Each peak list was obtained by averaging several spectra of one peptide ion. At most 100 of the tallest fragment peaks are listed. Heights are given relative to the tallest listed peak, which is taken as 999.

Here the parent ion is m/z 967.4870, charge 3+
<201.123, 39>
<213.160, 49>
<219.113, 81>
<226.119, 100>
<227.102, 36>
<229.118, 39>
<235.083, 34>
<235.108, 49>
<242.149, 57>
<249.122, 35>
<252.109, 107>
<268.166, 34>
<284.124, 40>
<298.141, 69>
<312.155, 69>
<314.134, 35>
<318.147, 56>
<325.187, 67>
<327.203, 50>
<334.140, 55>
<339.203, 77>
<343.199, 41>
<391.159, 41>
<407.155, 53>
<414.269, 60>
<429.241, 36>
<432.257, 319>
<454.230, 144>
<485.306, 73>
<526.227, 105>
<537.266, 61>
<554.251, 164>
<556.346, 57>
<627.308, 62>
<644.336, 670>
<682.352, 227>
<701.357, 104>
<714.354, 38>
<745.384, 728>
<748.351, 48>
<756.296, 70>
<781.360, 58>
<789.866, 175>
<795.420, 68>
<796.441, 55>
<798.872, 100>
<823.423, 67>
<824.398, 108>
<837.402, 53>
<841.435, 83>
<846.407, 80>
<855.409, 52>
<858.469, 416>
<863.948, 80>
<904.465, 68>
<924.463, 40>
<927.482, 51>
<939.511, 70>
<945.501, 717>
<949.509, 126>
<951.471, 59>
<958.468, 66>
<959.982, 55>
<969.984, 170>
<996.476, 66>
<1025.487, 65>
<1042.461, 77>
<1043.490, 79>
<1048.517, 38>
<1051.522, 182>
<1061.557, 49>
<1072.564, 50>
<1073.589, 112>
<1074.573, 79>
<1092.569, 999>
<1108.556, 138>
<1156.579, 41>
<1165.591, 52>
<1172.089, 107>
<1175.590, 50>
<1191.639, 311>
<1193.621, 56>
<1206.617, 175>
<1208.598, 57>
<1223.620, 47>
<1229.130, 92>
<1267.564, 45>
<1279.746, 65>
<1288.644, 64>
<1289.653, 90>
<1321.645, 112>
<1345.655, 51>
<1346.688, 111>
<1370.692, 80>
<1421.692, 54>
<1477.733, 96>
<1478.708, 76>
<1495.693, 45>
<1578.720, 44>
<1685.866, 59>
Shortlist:
1. AFDG(ox)YWGTKPQIDTLVFSITPDASVR (prob. 99%)
Mods: oxidation on G4
Formula: C133H198N32O41
Calculated monoisotopic mass: 2899.4392 Da
Bond coverage: 15 of 25
Taxon: Escherichia coli
Residues whose order the peaks leave open: A1-F2, Y5-W6, G7-K9, P10-Q11, I12-D13, P21-D22, A23-R26
Matched peaks:
- y4, 432.257
- y6, 644.336
- y7, 745.384
- y8, 858.469
- y9, 945.501
- y10, 1092.569
- y11, 1191.639
- b2, 219.113
- b3, 334.140
- b4, 407.155
- b6, 756.296
- b9, 1042.461
- b11, 1267.564
- b13, 1495.693
- b13++, 748.351
- b14++, 798.872
- b15++, 855.409
- y6-NH3, 627.308
- y8-NH3, 841.435
- y9-H2O, 927.482
- b14-H2O, 1578.720
- b14-H2O++, 789.866
- b15-H2O++, 846.407
- SI internal, 201.123
- LV internal, 213.160
- PQ internal, 226.119
- ID internal, 229.118
- FS internal, 235.108
- QI internal, 242.149
- PDA internal, 284.124
- TPD internal, 314.134
- TKP internal, 327.203
- PQI internal, 339.203
- DTLV internal, 429.241
- PQID internal, 454.230

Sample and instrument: Biological source: Escherichia coli. Fragmentation technique: HCD.